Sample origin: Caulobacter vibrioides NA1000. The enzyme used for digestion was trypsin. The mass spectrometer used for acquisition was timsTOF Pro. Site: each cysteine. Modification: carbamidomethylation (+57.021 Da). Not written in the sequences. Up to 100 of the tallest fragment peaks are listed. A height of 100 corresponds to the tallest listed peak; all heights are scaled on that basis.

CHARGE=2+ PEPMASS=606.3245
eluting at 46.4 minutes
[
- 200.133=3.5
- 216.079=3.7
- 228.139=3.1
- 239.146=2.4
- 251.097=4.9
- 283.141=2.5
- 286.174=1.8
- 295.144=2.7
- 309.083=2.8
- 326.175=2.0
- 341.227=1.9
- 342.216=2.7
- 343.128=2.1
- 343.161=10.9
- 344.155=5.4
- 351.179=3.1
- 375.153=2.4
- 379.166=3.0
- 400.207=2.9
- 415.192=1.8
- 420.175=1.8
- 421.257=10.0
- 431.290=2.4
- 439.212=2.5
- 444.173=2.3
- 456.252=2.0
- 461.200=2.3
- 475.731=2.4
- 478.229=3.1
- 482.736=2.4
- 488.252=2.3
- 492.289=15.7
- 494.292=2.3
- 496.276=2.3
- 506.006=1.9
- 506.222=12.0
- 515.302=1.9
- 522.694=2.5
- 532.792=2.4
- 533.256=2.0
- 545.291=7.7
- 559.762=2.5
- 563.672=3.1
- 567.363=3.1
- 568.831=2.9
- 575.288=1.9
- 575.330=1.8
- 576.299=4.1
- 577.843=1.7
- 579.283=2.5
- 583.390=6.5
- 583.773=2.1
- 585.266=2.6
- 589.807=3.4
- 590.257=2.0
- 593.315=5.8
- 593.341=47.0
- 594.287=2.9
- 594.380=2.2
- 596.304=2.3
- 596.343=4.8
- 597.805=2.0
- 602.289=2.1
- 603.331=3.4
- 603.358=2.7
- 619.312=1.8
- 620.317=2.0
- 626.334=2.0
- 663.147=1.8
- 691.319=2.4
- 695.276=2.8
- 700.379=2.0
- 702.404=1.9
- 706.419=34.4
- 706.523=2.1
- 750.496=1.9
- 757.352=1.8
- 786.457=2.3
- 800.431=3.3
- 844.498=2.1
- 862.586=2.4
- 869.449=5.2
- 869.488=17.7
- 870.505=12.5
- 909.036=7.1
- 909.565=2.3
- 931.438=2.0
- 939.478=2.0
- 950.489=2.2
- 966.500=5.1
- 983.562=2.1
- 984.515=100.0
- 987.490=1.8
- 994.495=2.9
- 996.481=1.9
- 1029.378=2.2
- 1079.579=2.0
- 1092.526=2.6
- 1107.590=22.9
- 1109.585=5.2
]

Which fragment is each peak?
* 421.257 = y3+ +FVR
* 492.289 = y4+ +A
* 593.341 = y5+ +T
* 706.419 = y6+ +L
* 869.488 = y7+ +Y
* 984.515 = y8+ +D
* 228.139 = b2+ +NI
* 343.161 = b3+ +D
* 506.222 = b4+ +Y
* 619.312 = b5+ +L
* 575.330 = y5-H2O+
* 966.500 = y8-H2O+
* 1079.579 = y9-H2O+
* 602.289 = b5-NH3+
* 478.229 = a4+
* 597.805 = precursor-NH3++
* 286.174 = int. LTA

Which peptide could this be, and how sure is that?
NIDYLTAFVR (confident, 99%)